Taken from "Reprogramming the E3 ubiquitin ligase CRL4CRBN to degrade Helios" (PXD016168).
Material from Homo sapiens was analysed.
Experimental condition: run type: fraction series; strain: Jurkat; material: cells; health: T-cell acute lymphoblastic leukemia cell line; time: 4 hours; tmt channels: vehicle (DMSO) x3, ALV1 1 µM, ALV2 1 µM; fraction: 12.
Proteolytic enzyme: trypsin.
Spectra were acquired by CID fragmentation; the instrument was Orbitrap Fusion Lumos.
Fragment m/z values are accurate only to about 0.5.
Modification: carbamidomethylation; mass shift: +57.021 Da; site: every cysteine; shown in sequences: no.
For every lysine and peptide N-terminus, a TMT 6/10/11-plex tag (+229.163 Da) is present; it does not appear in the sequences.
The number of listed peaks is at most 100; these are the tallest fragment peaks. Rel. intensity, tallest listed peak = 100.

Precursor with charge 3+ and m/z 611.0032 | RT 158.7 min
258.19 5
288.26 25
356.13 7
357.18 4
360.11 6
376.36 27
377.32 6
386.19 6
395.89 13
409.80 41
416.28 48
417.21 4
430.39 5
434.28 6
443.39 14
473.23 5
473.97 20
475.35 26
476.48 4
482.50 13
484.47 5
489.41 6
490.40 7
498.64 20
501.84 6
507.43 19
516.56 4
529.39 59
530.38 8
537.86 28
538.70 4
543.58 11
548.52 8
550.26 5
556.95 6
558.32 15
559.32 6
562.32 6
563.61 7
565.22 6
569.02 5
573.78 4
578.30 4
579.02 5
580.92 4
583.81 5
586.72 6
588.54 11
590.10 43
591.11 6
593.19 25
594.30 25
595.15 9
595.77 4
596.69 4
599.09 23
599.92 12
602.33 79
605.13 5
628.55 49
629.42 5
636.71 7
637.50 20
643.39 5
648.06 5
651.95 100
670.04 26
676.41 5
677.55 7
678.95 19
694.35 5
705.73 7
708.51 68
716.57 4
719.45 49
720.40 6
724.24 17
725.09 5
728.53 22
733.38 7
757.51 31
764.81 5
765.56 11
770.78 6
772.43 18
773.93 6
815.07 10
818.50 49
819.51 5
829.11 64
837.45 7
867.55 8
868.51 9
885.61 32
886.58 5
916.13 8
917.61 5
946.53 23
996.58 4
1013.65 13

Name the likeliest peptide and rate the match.
SLCEVQQEVLQLR
Estimated confidence: confident, 99%

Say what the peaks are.
288.26 [y2]; 409.80 [b5++]; 416.28 [y3]; 417.21 [y3 isotope]; 430.39 [b2]; 443.39 [y7++]; 473.97 [b6++]; 507.43 [y8++]; 529.39 [y4]; 530.38 [y4 isotope]; 537.86 [b7++]; 556.95 [y9++]; 562.32 [a3]; 602.33 [b8++]; 628.55 [y5]; 629.42 [y5 isotope]; 651.95 [b9++]; 708.51 [b10++]; 719.45 [b4]; 720.40 [b4 isotope]; 757.51 [y6]; 772.43 [b11++]; 818.50 [b5]; 819.51 [b5 isotope]; 829.11 [b12++]; 868.51 [y7-NH3]; 885.61 [y7]; 886.58 [y7 isotope]; 946.53 [b6]; 1013.65 [y8]

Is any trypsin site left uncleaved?
No missed sites.

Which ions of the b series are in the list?
b2, b4, b5, b6, b7, b8, b9, b10, b11 and b12.

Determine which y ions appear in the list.
y2, y3, y4, y5, y6, y7, y8 and y9.